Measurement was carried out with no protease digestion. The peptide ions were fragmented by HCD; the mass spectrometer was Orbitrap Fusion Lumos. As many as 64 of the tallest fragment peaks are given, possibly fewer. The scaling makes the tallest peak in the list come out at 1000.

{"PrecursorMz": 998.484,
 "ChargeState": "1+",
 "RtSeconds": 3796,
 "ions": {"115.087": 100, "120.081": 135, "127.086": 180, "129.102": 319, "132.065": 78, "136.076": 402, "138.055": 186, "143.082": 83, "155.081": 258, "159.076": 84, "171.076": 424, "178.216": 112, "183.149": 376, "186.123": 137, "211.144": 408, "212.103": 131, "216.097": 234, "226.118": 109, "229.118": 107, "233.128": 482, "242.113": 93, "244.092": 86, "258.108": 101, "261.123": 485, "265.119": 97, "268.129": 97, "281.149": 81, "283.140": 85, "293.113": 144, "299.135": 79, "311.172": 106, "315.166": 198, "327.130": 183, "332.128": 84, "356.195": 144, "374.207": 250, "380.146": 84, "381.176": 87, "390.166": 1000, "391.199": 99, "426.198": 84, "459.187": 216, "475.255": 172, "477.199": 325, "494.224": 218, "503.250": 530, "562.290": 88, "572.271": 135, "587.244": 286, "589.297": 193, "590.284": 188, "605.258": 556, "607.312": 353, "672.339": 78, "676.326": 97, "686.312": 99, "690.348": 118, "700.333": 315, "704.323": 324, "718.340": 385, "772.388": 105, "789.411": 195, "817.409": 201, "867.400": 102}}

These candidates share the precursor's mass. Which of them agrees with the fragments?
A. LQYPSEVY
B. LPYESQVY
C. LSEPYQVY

B
Count of matched b and y ions: 4 for A, 7 for B and 5 for C.

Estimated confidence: high
Ion assignments: 281.15 -> y2+ | 211.14 -> b2+ | 374.21 -> b3+ | 503.25 -> b4+ | 590.28 -> b5+ | 718.34 -> b6+ | 817.41 -> b7+ | 391.20 -> y3-H2O+ | 572.27 -> b5-H2O+ | 700.33 -> b6-H2O+ | 183.15 -> a2+ | 475.26 -> a4+ | 562.29 -> a5+ | 690.35 -> a6+ | 789.41 -> a7+ | 315.17 -> int(SQV) | 380.15 -> int(YES) | 390.17 -> int(PYE) | 477.20 -> int(PYES) | 605.26 -> int(PYESQ) | 704.32 -> int(PYESQV) | 136.08 -> Imm-Y